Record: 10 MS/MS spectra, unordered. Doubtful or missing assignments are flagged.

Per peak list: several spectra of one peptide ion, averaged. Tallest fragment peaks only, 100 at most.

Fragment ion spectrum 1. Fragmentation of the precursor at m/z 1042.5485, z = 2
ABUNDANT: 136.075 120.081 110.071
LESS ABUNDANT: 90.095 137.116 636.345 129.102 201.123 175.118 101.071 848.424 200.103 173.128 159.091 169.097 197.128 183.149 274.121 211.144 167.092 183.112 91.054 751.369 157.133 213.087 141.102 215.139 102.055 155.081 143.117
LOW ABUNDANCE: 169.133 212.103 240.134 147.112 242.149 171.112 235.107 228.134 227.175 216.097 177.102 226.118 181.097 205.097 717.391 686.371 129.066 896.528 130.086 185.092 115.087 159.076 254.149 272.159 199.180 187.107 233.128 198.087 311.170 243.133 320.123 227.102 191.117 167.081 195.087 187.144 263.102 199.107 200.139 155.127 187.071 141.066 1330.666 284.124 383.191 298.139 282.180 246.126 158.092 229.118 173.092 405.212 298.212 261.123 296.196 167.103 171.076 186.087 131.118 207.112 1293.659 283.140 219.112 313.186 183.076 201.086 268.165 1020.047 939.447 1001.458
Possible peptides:
1) LLAVGHYLESTVDIAESTR[Label:13C(6)15N(4)] (0.60)
Fragment assignments:
* 686.371 = y6
* 1330.666 = y12
* 227.175 = b2
* 298.212 = b3
* 268.165 = y2-H2O
* 199.180 = a2
* 102.055 = imm. E
* 110.071 = imm. H
* 136.075 = imm. Y

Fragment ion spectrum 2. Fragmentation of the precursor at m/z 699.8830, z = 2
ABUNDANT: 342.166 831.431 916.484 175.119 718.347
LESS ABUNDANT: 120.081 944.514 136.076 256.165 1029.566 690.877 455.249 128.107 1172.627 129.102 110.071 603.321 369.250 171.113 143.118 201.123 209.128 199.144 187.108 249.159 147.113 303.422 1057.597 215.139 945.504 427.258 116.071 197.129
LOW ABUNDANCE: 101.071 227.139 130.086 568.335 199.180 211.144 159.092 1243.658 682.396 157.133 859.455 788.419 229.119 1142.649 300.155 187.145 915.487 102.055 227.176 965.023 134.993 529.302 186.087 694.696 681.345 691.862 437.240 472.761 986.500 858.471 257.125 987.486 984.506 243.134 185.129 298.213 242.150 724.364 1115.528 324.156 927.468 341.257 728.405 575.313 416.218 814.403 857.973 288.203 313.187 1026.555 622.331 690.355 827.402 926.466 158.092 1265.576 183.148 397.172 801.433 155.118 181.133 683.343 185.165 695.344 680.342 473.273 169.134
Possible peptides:
1) [Acetyl]-LADLLLDNKADR (0.99)
PTMs: acetylation on the N-terminus | Molecular formula: C60H103N17O21 | Bond coverage: 8 of 11 | Protein match: Multiphosphoryl transfer protein (fruB, P69811) | Location: 251-262 | Species: Escherichia coli
Fragment assignments:
* 175.119 = y1
* 603.321 = y5
* 718.347 = y6
* 831.431 = y7
* 416.218 = y7(2+)
* 944.514 = y8
* 472.761 = y8(2+)
* 1057.597 = y9
* 529.302 = y9(2+)
* 1172.627 = y10
* 1243.658 = y11
* 622.331 = y11(2+)
* 227.139 = b2
* 342.166 = b3
* 455.249 = b4
* 568.335 = b5
* 158.092 = y1-NH3
* 814.403 = y7-NH3
* 209.128 = b2-H2O
* 324.156 = b3-H2O
* 437.240 = b4-H2O
* 128.107 = a1
* 199.144 = a2
* 427.258 = a4
* 690.877 = p-H2O(2+)
* 300.155 = internal ADL
* 945.504 = y8+i

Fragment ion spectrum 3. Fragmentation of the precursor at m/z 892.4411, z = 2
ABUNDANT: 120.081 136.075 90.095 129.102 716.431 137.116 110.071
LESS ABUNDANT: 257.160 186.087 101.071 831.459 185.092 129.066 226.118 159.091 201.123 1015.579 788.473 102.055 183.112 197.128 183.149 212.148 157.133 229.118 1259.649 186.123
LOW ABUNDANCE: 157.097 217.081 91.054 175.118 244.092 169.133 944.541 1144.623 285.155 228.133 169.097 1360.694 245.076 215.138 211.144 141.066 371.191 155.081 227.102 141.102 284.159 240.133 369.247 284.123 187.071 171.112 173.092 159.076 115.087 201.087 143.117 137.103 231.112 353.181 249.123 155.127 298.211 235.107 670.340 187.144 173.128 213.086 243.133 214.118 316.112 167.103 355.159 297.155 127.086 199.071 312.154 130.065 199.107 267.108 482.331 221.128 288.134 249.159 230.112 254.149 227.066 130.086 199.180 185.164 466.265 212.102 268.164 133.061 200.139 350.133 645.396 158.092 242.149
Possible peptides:
1) AGGVF[Deamidated]TDEAIDAYIALR[Deamidated] (0.60)
Fragment assignments:
* 129.066 = b2
* 186.087 = b3
* 285.155 = b4
* 159.076 = y1-NH3
* 101.071 = a2
* 158.092 = a3
* 257.160 = a4
* 102.055 = imm. E
* 120.081 = imm. F
* 136.075 = imm. Y

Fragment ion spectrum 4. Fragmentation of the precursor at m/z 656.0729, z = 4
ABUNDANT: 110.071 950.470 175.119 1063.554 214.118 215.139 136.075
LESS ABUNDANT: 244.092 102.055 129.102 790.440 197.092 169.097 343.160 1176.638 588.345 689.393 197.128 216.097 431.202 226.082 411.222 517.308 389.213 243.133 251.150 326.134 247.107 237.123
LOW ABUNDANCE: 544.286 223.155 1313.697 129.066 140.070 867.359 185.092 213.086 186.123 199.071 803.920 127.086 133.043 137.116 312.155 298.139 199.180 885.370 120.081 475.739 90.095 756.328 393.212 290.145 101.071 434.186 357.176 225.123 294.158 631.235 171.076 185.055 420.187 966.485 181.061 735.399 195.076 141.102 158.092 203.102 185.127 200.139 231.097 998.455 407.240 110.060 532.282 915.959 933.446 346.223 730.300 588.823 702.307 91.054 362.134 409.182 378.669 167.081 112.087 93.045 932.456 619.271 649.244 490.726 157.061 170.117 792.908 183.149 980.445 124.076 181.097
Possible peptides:
1) VNEIETYM[Carbamidomethyl]DGVHLIC[Carbamidomethyl]TTAKVDR (0.80)
2) VNEIE[Carbamidomethyl]TYMDGVHLIC[Carbamidomethyl]TTAKVDR (0.15)
Protein match: PTS system galactitol-specific EIIB component (gatB, P37188) | Location: 41-62 | Species: Escherichia coli
Fragment assignments, assuming the first:
* 175.119 = y1
* 290.145 = y2
* 389.213 = y3
* 517.308 = y4
* 588.345 = y5
* 689.393 = y6
* 790.440 = y7
* 950.470 = y8
* 475.739 = y8(2+)
* 1063.554 = y9
* 532.282 = y9(2+)
* 1176.638 = y10
* 588.823 = y10(2+)
* 1313.697 = y11
* 735.399 = y13(2+)
* 792.908 = y14(2+)
* 214.118 = b2
* 343.160 = b3
* 158.092 = y1-NH3
* 932.456 = y8-H2O
* 933.446 = y8-NH3
* 197.092 = b2-NH3
* 326.134 = b3-NH3
* 186.123 = a2
* 185.092 = internal TT-H2O
* 200.139 = internal AK
* 203.102 = internal TT
* 213.086 = internal ET-H2O
* 215.139 = internal EI-CO
* 216.097 = internal NE-CO
* 223.155 = internal HL-CO
* 225.123 = internal EI-H2O
* 226.082 = internal NE-H2O
* 231.097 = internal ET
* 243.133 = internal EI
* 244.092 = internal NE
* 251.150 = internal HL
* 294.158 = internal GVH
* 357.176 = internal NEI
* 407.240 = internal GVHL
* 409.182 = internal DGVH
* 102.055 = imm. E
* 110.071 = imm. H
* 112.087 = imm. R-NH3
* 133.043 = imm. C(cam)
* 136.075 = imm. Y

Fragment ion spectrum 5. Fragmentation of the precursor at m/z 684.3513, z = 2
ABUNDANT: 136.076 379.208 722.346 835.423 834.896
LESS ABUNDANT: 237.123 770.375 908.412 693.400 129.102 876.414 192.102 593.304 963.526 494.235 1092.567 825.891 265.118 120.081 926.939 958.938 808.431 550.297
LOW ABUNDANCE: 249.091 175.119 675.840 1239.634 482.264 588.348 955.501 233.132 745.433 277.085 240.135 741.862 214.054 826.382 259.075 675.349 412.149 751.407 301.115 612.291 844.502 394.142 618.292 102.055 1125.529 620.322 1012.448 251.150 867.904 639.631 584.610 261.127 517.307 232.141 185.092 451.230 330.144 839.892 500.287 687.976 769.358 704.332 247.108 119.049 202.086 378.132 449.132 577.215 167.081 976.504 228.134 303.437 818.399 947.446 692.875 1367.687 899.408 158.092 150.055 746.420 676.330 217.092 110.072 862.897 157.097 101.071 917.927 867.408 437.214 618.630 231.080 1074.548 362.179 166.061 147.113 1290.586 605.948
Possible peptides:
1) QFEKIEVDFGR (0.99)
PTMs: none | Molecular formula: C62H94N16O19 | Bond coverage: 10 of 10
Fragment assignments:
* 175.119 = y1
* 232.141 = y2
* 379.208 = y3
* 494.235 = y4
* 593.304 = y5
* 722.346 = y6
* 835.423 = y7
* 963.526 = y8
* 482.264 = y8(2+)
* 1092.567 = y9
* 1239.634 = y10
* 620.322 = y10(2+)
* 158.092 = y1-NH3
* 362.179 = y3-NH3
* 704.332 = y6-H2O
* 818.399 = y7-NH3
* 1074.548 = y9-H2O
* 101.071 = a1
* 675.349 = p-H2O(2+)
* 675.840 = p-NH3(2+)
* 1367.687 = p
* 102.055 = imm. E
* 120.081 = imm. F

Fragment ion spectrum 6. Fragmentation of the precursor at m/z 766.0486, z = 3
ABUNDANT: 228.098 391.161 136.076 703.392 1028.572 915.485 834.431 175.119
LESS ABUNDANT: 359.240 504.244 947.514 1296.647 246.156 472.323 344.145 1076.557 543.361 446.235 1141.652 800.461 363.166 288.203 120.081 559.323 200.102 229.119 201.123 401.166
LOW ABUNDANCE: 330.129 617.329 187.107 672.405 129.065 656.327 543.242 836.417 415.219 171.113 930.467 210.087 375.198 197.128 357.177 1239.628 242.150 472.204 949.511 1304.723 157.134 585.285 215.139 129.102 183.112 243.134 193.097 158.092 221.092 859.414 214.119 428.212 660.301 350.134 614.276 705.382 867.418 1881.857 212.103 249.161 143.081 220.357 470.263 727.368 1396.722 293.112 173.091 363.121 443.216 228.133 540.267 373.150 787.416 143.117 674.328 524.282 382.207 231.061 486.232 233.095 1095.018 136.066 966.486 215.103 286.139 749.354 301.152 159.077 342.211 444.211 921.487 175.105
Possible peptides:
1) IDDVAAAAGTVGYELM[Oxidation]C[Carbamidomethyl]ALALR (0.99)
PTMs: oxidation on M16 and carbamidomethylation on C17 | Molecular formula: C98H162N26O33S2 | Bond coverage: 12 of 21 | Protein match: Alanine racemase, catabolic (dadX, P29012) | Location: 329-350 | Species: Escherichia coli
Fragment assignments:
* 175.119 = y1
* 288.203 = y2
* 359.240 = y3
* 472.323 = y4
* 543.361 = y5
* 703.392 = y6
* 229.119 = b2
* 344.145 = b3
* 443.216 = b4
* 585.285 = b6
* 656.327 = b7
* 727.368 = b8
* 158.092 = y1-NH3
* 342.211 = y3-NH3
* 867.418 = b10-H2O
* 966.486 = b11-H2O
* 201.123 = a2
* 415.219 = a4
* 200.102 = internal AAG
* 214.119 = internal AAA
* 242.150 = internal VAA
* 286.139 = internal DVA
* 301.152 = internal AAGT
* 330.129 = internal DDV
* 350.134 = internal GYE
* 357.177 = internal DVAA
* 401.166 = internal DDVA
* 136.076 = imm. Y

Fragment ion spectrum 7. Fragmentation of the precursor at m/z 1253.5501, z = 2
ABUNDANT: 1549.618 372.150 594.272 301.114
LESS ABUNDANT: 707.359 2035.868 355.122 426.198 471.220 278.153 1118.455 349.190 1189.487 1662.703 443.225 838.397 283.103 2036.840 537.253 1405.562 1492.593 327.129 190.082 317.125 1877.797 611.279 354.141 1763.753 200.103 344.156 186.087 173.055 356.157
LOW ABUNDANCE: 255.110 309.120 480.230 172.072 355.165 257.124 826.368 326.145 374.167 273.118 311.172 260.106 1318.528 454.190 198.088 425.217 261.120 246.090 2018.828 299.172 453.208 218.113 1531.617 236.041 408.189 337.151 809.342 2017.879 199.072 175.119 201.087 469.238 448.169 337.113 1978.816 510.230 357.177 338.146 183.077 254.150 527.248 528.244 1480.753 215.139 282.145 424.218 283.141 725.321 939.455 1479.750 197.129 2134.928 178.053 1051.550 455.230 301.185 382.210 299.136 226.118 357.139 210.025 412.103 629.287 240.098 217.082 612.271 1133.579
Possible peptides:
1) NGQAVGTNTIGSSEAC[Hex]M[Oxidation]LGGMAMK (0.90)
PTMs: a hexose on C16 and oxidation on M17 | Molecular formula: C98H168N28O40S4 | Bond coverage: 7 of 23
Fragment assignments:
* 278.153 = y2
* 349.190 = y3
* 480.230 = y4
* 537.253 = y5
* 594.272 = y6
* 707.359 = y7
* 172.072 = b2
* 283.103 = b3-NH3
* 354.141 = b4-NH3
* 453.208 = b5-NH3
* 510.230 = b6-NH3
* 611.279 = b7-NH3
* 725.321 = b8-NH3
* 826.368 = b9-NH3
* 939.455 = b10-NH3
* 246.090 = internal GGM
* 255.110 = internal GTN-H2O
* 257.124 = internal GQA
* 260.106 = internal GMA
* 273.118 = internal GTN
* 299.172 = internal QAV
* 317.125 = internal GGMA
* 374.167 = internal GTNT
* 612.271 = b7-NH3+i

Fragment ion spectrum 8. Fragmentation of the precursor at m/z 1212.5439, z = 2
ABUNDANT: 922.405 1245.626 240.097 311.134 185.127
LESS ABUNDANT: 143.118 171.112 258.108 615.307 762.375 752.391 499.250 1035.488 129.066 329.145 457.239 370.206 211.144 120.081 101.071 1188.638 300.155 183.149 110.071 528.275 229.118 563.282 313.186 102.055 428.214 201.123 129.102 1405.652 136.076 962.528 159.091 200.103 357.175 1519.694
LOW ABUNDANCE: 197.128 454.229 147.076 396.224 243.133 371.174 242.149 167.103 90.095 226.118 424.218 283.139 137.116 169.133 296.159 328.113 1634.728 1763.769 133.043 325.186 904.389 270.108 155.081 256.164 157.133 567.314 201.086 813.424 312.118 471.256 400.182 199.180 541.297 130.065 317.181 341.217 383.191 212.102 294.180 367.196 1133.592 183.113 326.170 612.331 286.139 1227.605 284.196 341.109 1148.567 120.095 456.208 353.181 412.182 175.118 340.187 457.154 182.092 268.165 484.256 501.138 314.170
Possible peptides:
1) AVEQALEDNC[Carboxymethyl]PLIC[Carbamidomethyl]FSASGGAR[Carboxymethyl] (0.60)
Fragment assignments:
* 171.112 = b2
* 300.155 = b3
* 428.214 = b4
* 499.250 = b5
* 612.331 = b6
* 143.118 = a2
* 471.256 = a5
* 101.071 = imm. Q
* 102.055 = imm. E
* 120.081 = imm. F
* 133.043 = imm. C(cam)

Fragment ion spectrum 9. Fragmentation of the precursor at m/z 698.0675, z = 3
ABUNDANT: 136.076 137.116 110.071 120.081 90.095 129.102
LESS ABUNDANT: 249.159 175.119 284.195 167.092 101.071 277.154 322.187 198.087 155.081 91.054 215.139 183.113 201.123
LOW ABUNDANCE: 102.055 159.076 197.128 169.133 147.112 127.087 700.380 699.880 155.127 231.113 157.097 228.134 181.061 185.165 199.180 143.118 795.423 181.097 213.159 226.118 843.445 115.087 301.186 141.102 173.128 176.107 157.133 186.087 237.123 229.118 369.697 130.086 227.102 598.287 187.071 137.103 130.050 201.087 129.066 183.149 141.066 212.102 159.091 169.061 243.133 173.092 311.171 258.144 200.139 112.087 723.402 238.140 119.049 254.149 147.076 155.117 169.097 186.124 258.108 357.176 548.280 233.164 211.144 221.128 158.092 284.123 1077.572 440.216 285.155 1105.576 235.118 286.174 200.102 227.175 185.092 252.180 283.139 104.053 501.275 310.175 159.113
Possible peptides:
1) LKDGLLAIAEK[Label:13C(6)15N(2)]HPEIGDVR[Label:13C(6)15N(4)] (0.60)
Fragment assignments:
* 284.195 = y2
* 795.423 = y7
* 102.055 = imm. E
* 110.071 = imm. H

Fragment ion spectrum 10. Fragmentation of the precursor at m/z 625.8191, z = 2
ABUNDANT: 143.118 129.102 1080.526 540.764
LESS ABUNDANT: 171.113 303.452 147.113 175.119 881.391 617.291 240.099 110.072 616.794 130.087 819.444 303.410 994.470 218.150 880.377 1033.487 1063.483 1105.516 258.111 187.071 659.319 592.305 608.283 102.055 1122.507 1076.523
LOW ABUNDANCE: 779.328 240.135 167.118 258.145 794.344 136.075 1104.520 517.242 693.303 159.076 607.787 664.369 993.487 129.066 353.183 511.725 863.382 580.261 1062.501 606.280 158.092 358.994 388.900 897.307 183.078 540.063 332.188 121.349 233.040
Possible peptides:
1) AVSM[Carbamyl]ARPYNAK (0.99)
PTMs: carbamylation on M4 | Molecular formula: C53H87N17O16S | Bond coverage: 7 of 10 | Protein match: Universal stress protein A (uspA, P0AED0) | Location: 23-33 | Species: Escherichia coli
Fragment assignments:
* 147.113 = y1
* 218.150 = y2
* 332.188 = y3
* 592.305 = y5
* 819.444 = y7
* 993.487 = y8
* 1080.526 = y9
* 540.764 = y9(2+)
* 171.113 = b2
* 258.145 = b3
* 659.319 = b6
* 1033.487 = b9
* 517.242 = b9(2+)
* 1104.520 = b10
* 129.102 = y1-H2O
* 130.087 = y1-NH3
* 1062.501 = y9-H2O
* 1063.483 = y9-NH3
* 240.135 = b3-H2O
* 143.118 = a2
* 1076.523 = a10
* 616.794 = p-H2O(2+)
* 617.291 = p-NH3(2+)
* 136.075 = imm. Y

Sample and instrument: The sample comes from Escherichia coli. Peptide fragmentation: HCD.